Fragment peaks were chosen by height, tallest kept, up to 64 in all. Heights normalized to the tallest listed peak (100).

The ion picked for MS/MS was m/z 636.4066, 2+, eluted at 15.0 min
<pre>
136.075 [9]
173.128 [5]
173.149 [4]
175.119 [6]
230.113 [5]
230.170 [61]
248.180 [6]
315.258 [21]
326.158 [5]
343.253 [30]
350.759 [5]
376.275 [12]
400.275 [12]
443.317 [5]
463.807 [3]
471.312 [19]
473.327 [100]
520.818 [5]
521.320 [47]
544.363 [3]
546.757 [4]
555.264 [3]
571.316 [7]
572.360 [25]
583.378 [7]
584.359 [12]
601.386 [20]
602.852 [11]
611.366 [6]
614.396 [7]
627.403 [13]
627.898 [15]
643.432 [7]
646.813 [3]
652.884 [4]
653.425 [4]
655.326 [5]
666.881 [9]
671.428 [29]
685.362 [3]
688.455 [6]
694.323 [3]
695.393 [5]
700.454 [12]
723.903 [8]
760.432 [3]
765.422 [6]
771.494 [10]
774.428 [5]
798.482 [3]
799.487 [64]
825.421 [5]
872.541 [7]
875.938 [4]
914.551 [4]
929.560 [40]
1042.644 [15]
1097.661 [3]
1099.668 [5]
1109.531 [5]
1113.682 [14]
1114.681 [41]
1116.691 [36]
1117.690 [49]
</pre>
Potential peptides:
1. (+229.16)-IGATVQPK(+229.16) (very high)
Monoisotopic mass: 1270.8015 Da
Mass error: -2.2 ppm
Matched intensity: 58%
Backbone bonds with an ion: 7 of 7
Precursor neutral mass: 1270.799 Da
Residues whose order the peaks leave open: none
Ions assigned: internal-GAT = 230.113 | cleaved tag = 230.170 | a1 = 315.258 | b1 = 343.253 | y1 = 376.275 | b2 = 400.275 | a3 = 443.317 | b3 = 471.312 | y2 = 473.327 | a4 = 544.363 | b4 = 572.360 | y3-H2O = 583.378 | y3-NH3 = 584.359 | y3 = 601.386 | p-H2O^2 = 627.403 | p-NH3^2 = 627.898 | a5 = 643.432 | b5 = 671.428 | y4 = 700.454 | a6 = 771.494 | b6 = 799.487 | y6 = 872.541 | y7 = 929.560

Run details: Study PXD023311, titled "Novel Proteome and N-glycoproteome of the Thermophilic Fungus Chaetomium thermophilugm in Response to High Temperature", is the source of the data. Origin (species): Thermochaetoides thermophila. Digestion: trypsin. Which instrument and fragmentation? Q Exactive Plus and HCD.